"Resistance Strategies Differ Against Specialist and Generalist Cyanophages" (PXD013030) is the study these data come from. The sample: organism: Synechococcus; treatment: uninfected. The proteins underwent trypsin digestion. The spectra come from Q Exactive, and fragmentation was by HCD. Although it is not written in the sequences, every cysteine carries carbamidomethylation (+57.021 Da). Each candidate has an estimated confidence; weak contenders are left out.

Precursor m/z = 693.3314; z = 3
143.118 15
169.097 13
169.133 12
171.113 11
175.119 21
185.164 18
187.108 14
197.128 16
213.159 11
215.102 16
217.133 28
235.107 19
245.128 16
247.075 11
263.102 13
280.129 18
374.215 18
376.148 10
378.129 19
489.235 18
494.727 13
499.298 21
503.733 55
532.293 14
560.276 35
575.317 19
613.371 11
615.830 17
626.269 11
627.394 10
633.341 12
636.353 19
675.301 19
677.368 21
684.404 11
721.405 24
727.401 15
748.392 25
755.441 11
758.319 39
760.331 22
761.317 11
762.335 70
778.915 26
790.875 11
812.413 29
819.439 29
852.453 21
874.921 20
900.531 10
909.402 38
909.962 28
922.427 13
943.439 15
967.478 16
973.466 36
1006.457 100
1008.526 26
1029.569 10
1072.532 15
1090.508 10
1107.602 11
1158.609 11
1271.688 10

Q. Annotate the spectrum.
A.
175.12: y1 +R
374.22: y3 +QA
489.24: y4 +D
560.28: y5 +A
675.30: y6 +D
762.34: y7 +S
909.40: y8 +F
1006.46: y9 +P
503.73: y9^2+
213.16: b2 +LV
727.40: b7
973.47: b9 +MD
1072.53: b10 +V
494.73: y9-H2O^2+
185.16: a2

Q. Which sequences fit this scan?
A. LVGTDLQMDVPFSDADQAR
Confidence in the match: 0.99
Not ruled out: none in contention